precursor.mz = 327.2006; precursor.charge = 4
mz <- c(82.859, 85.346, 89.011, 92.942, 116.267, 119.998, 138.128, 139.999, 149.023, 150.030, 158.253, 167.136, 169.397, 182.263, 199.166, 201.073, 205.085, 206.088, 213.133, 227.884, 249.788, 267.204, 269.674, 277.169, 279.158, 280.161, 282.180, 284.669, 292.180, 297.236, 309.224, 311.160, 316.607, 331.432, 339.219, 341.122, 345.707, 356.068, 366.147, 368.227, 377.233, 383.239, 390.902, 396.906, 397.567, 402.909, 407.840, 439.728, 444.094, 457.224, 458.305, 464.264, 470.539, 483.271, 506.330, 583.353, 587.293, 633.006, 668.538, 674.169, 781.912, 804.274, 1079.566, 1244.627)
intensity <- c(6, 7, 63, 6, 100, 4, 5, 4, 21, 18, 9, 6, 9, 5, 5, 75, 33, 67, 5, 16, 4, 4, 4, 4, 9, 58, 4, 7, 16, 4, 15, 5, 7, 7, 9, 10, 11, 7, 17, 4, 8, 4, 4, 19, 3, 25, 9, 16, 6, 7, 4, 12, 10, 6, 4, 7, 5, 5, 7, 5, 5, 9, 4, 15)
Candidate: VKIPDGLTVHVK, 90%
PTMs: none; Monoisotopic mass: 1304.7816 Da; Matched intensity: 9%; Bond coverage: 5 of 11; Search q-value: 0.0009; Source protein: Large ribosomal subunit protein uL6 (RpL9, Q5UAT1); Residues: 10-21
Marked peaks:
| m/z | ion |
|---|---|
| 383.239 | y3 |
| 583.353 | y5 |
| 292.180 | y5^2 |
| 377.233 | y7^2 |
| 483.271 | y9^2 |
| 402.909 | y11^3 |
| 277.169 | b5^2 |
| 368.227 | y7-H2O^2 |

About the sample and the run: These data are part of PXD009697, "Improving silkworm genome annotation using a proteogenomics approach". Sample: Bombyx mori. Proteolysis was carried out with trypsin. The instrument was LTQ Orbitrap.